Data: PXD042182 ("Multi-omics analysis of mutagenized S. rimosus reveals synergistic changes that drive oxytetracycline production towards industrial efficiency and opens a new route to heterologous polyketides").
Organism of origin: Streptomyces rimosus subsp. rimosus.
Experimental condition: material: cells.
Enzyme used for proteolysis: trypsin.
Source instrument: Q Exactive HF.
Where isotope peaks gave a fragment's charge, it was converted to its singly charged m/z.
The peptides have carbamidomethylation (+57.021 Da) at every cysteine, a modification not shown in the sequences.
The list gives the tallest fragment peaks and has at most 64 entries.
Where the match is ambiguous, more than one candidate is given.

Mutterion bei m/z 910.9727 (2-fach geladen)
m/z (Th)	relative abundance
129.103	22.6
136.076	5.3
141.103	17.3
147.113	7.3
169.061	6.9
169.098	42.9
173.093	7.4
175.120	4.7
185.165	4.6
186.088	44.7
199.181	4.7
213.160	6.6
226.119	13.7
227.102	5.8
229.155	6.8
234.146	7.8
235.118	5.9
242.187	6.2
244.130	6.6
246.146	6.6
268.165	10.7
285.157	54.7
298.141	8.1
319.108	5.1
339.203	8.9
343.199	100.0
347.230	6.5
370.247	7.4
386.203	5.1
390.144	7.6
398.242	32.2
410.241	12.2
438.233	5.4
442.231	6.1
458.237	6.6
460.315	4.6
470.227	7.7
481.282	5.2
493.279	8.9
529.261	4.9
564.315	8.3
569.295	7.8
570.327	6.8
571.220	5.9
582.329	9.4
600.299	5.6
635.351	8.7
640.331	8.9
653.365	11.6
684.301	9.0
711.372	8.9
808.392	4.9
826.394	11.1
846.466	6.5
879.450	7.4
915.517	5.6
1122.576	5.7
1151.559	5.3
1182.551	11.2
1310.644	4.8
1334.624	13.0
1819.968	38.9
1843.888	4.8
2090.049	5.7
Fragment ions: y3 at 246.146; y4 at 343.199; y6 at 529.261; y7 at 600.299; b2 at 173.093; b3 at 244.130; b7 at 582.329; b8 at 653.365; b10 at 879.450; b13 at 1122.576; b3-H2O at 226.119; b6-H2O at 493.279; b7-H2O at 564.315; b8-H2O at 635.351; int(PAV) at 268.165; int(APE) at 298.141; int(APAV) at 339.203; int(PAVAA) at 410.241; int(PEATA) at 470.227; int(PEATAV) at 569.295
Peptide: TAAPAVAAPEATAVAGEPAGV - secure
Calculated mass: 1819.9316 Da | Error: -0.4 ppm | Matched intensity: 34% | Bond coverage: 10 of 20 | Source protein: PTS system fructose-specific EIIABC component (fruA, A0ABY3Z528) | Taxon: Streptomyces rimosus | Precursor neutral mass: 1819.931 Da | Residues the ladder does not order: T1-A2, P4-A7, P9-E10, A11-A13, G16-E17, A19-V21